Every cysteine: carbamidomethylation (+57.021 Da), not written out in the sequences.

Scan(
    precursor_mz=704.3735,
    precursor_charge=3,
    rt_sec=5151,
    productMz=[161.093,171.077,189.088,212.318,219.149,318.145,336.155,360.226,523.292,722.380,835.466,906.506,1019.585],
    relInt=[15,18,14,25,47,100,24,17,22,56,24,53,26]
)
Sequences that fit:
1. STFVLDEDGKIALAQYNVK (0.90)
Modifications: none; Elemental formula: C95H151N23O31; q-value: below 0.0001; Neutral mass: 2110.099 Da
What each peak is:
m/z 161.09: a2+
m/z 171.08: b2-H2O+
m/z 189.09: b2+
m/z 318.15: b3-H2O+
m/z 336.16: b3+
m/z 360.23: y3+
m/z 523.29: y4+
m/z 722.38: y6+
m/z 835.47: y7+
m/z 906.51: y8+
m/z 1019.59: y9+

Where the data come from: The sample is from Microbacterium sp. Sample details: strain: Viu2A. Proteolysis was carried out with trypsin. MS used: Q Exactive HF.